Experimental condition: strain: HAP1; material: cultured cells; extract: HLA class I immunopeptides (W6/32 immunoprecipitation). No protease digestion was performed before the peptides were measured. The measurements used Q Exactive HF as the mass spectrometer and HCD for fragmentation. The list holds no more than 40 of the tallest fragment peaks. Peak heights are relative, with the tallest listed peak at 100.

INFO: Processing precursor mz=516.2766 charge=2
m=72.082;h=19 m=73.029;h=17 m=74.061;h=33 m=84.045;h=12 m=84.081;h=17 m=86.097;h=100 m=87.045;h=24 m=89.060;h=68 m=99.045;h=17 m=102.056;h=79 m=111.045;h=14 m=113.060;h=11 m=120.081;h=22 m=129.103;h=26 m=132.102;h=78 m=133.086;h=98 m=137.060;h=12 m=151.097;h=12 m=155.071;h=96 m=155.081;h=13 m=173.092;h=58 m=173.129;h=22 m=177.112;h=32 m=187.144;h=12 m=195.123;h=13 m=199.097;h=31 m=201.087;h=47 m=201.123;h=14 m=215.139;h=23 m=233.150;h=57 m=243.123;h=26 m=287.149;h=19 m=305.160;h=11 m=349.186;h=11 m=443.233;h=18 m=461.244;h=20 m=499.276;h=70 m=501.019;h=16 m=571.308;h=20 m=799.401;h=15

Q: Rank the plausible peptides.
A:
  AEEKLPMTL: 99%

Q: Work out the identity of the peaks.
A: Imm-L/I 86.10, Imm-E 102.06, y1 132.10, a2 173.09, y2 233.15, b2 201.09, Imm-T 74.06, y2-H2O 215.14, y4 461.24, b5 571.31, y4-H2O 443.23, Imm-K-NH3 84.08, b7 799.40, Imm-E-H2O 84.05

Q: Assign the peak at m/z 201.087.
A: The ion observed at m/z 201.087 is b2. It represents the first 2 residues (AE), charge 1+.